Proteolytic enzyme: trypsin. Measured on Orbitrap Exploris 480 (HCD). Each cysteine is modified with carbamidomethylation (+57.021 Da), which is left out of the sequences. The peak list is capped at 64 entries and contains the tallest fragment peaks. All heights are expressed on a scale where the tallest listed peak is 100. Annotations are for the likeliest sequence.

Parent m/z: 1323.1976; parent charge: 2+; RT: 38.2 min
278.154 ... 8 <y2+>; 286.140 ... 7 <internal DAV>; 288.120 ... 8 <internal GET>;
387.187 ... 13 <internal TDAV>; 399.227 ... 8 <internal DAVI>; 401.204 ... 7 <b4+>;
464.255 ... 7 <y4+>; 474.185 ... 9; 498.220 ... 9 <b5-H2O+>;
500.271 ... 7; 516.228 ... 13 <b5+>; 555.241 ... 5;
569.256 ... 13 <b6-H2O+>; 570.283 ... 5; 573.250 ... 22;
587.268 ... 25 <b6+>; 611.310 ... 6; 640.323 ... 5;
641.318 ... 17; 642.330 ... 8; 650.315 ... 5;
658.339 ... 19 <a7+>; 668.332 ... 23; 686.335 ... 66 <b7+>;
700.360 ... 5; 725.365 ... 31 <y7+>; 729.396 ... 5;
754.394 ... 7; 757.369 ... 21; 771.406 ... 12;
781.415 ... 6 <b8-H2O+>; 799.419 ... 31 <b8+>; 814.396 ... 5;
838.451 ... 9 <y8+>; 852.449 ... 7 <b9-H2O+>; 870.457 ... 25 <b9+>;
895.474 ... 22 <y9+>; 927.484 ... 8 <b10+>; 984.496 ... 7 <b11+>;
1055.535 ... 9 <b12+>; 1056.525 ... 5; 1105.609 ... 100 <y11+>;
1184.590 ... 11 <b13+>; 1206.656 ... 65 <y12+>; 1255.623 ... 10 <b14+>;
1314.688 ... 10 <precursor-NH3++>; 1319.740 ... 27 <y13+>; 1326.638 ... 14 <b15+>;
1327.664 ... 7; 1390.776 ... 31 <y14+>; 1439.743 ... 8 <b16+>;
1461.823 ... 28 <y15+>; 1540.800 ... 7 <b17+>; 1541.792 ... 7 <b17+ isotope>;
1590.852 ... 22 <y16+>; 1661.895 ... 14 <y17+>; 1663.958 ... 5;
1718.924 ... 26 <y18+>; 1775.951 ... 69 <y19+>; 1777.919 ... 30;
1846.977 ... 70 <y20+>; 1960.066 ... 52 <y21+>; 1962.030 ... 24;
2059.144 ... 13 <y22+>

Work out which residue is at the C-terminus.
K, lysine.

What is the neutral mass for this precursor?
Taking the proton mass 1.00728 off the m/z and then multiplying by 2 gives 2644.381 Da.

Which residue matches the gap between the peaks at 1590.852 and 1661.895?
A gap of 71.043 fits alanine (A), residue mass 71.037.

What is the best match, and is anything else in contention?
LGETDAVIAGGAEAAITPLGLGGFSVMK
Probability correct: 0.99
Next best: none found

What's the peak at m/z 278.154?
What appears at m/z 278.154 is y2+, namely the last 2 residues (MK), charge 1+.

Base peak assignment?
Ion y11+ is the peak at m/z 1105.609: the last 11 residues (PLGLGGFSVMK), charge 1+.